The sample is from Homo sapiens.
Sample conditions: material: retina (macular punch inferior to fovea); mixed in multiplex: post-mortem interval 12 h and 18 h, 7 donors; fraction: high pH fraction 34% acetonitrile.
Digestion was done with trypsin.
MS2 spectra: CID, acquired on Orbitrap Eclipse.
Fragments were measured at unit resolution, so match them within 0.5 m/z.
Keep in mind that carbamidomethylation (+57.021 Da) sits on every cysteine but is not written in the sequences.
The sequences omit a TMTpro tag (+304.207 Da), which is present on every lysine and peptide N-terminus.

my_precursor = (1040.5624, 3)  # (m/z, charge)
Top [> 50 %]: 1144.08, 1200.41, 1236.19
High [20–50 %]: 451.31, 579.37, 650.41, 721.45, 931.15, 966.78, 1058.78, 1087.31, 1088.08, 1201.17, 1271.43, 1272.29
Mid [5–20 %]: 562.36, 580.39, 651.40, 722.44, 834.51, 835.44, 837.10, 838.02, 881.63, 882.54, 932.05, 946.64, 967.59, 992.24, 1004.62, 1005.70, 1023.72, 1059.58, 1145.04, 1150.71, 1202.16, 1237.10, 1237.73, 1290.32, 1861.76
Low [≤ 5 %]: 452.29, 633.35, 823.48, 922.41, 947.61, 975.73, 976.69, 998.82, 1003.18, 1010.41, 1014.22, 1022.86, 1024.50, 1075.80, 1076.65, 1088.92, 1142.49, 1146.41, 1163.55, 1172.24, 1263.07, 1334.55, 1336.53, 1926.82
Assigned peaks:
  451.31 y1
  579.37 y2
  650.41 y3
  721.45 y4
  834.51 y5
  1004.62 y7
  1075.80 y8
  881.63 b13^2+
  931.15 b14^2+
  966.78 b15^2+
  1058.78 b17^2+
  1087.31 b18^2+
  1200.41 b20^2+
  1271.43 b22^2+
  562.36 y2-17
  633.35 y3-17
  1237.73 y22-18^2+
  837.10 b12-18^2+
  1014.22 b16-18^2+
  452.29 y1 13C
  580.39 y2 13C
  651.40 y3 13C
  722.44 y4 13C
  835.44 y5 13C
  1076.65 y8 13C
Putative peptide: YCTFNDDIQGTAAVALAGLLAAQK (probable, 90%)
Theoretical neutral mass: 3118.6618 Da
Precursor mass error: +1.1 ppm
Share of listed intensity explained: 47%
Bond coverage: 11 of 23
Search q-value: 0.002
Taxon: Homo sapiens
Order not shown by the fragments: Y1-A13